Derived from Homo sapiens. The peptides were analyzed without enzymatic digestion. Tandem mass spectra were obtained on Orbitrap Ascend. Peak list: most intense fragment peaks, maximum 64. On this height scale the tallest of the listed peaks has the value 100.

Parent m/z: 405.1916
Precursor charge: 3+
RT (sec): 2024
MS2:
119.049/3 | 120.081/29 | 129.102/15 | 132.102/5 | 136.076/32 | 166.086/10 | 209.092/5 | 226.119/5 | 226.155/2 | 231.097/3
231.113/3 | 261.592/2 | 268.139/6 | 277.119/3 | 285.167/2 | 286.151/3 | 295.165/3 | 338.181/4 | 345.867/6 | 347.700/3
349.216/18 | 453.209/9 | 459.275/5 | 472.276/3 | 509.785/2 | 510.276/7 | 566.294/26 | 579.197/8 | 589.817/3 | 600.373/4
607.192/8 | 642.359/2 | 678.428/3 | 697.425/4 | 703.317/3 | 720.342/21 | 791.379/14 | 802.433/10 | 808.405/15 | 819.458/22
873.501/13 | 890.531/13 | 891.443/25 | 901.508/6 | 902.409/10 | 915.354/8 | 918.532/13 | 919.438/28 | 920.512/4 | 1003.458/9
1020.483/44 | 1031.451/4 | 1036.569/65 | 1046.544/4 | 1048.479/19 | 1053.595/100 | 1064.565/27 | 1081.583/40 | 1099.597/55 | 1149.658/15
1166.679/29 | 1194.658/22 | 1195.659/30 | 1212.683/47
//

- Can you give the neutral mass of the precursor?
  The m/z less the proton mass (1.00728), all multiplied by 3, is 1212.553 Da.

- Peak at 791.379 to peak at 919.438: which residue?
  The gap comes to 128.059. The residue that fits is glutamine (Q), residue mass 128.059.

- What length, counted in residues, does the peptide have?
  It contains 9 residues.

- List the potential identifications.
  REYRDAQEF - very high

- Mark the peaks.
  120.081 F immonium
136.076 Y immonium
166.086 y1
268.139 b2-H2O
277.119 y2-H2O
286.151 b2
703.317 b5-NH3
720.342 b5
791.379 b6
891.443 a7
902.409 b7-NH3
919.438 b7
1020.483 a8
1031.451 b8-NH3
1048.479 b8

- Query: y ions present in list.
  y1.